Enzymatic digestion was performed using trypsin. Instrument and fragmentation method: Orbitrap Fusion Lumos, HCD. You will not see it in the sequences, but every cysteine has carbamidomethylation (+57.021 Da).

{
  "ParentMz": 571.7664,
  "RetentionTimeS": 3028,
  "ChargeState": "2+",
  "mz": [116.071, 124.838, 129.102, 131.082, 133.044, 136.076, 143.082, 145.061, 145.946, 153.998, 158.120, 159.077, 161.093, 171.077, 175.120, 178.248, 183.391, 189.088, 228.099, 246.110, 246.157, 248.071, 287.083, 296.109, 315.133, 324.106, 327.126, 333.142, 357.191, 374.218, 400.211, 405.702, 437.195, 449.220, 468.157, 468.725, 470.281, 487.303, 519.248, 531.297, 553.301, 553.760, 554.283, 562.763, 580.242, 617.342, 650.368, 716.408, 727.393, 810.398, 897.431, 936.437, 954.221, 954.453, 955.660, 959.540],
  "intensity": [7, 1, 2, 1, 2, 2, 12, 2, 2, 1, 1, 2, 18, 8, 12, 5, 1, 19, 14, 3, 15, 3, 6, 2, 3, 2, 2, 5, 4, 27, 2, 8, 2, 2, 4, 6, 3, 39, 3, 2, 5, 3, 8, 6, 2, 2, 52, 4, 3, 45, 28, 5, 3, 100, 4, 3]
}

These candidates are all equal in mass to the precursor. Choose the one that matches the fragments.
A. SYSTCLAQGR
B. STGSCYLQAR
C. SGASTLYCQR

Answer: B (STGSCYLQAR). Count of matched b and y ions: 1 for A, 13 for B and 2 for C.

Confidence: 99%
Interpreted peaks:
131.082 → internal-TG-CO
133.044 → C(cam) immonium
136.076 → Y immonium
145.061 → internal-GS
159.077 → internal-TG
161.093 → a2
171.077 → b2-H2O
175.120 → y1
189.088 → b2
228.099 → b3-H2O
246.110 → b3
246.157 → y2
248.071 → internal-SC
296.109 → internal-CY-CO
315.133 → b4-H2O
324.106 → internal-CY
333.142 → b4
357.191 → y3-NH3
374.218 → y3
405.702 → y6²⁺
449.220 → y7²⁺
468.157 → internal-GSCY
468.725 → y8-H2O²⁺
470.281 → y4-NH3
487.303 → y4
519.248 → y9-H2O²⁺
562.763 → precursor-H2O²⁺
650.368 → y5
810.398 → y6
897.431 → y7
936.437 → y8-H2O
954.453 → y8